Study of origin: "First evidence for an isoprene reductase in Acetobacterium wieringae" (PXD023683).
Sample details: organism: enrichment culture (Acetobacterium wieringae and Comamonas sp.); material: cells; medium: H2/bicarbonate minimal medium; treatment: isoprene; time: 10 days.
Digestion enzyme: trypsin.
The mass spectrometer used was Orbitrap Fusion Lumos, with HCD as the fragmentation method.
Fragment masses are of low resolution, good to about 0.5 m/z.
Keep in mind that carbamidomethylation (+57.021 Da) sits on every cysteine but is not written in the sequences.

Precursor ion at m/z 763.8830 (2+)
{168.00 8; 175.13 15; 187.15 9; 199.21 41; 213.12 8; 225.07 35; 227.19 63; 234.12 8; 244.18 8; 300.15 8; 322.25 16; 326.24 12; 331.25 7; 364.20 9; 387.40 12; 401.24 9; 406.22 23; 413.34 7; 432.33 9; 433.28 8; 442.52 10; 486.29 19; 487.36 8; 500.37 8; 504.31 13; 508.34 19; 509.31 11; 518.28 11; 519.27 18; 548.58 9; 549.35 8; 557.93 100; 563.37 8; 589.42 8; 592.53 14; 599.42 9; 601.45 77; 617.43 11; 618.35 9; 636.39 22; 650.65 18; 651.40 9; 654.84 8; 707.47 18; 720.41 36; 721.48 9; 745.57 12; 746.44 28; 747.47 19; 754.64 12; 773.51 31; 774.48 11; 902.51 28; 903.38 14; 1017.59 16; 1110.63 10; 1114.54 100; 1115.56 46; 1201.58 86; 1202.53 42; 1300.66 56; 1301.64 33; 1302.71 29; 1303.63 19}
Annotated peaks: 175.13 y1; 322.25 y2; 508.34 y4; 636.39 y5; 773.51 y6; 387.40 y6 2+; 902.51 y7; 1017.59 y8; 1114.54 y9; 557.93 y9 2+; 1201.58 y10; 601.45 y10 2+; 1300.66 y11; 707.47 y12 2+; 227.19 b2; 326.24 b3; 413.34 b4; 500.37 y8-H2O 2+; 199.21 a2; 774.48 y6 13C; 903.38 y7 13C; 1115.56 y9 13C; 1202.53 y10 13C; 1301.64 y11 13C
Sequence: ILVSPDEHQGEFR (99%)
Mods: none
Calculated mass: 1525.7525 Da
Precursor error: -0.7 ppm
Bond coverage: 11 of 12
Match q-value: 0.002
Order not shown by the fragments: G10-E11